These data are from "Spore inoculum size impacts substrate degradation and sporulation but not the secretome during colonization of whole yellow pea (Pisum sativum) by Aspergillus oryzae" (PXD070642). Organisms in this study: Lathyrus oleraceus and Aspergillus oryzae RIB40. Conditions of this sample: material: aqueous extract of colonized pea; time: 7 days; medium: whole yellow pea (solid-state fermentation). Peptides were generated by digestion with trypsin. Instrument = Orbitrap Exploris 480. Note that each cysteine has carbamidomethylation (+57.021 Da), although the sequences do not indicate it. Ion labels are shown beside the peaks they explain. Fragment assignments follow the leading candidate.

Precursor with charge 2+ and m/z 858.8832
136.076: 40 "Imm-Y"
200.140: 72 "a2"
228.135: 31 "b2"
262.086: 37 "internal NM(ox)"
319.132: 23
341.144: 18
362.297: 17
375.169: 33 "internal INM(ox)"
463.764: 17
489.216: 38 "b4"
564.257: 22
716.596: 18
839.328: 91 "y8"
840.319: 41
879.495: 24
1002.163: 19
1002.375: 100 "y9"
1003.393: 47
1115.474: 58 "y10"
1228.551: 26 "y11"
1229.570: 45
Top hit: NINM(ox)LLYGTDDCSGK [0.90]
Chemical formula: C70H113N19O27S2
Calculated mass: 1715.7495 Da
Precursor mass error: +1.4 ppm
Share of listed intensity explained: 65%
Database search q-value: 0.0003
Protein match: DNA, SC009 (AO090009000036, Q2UV57)
Species: Aspergillus oryzae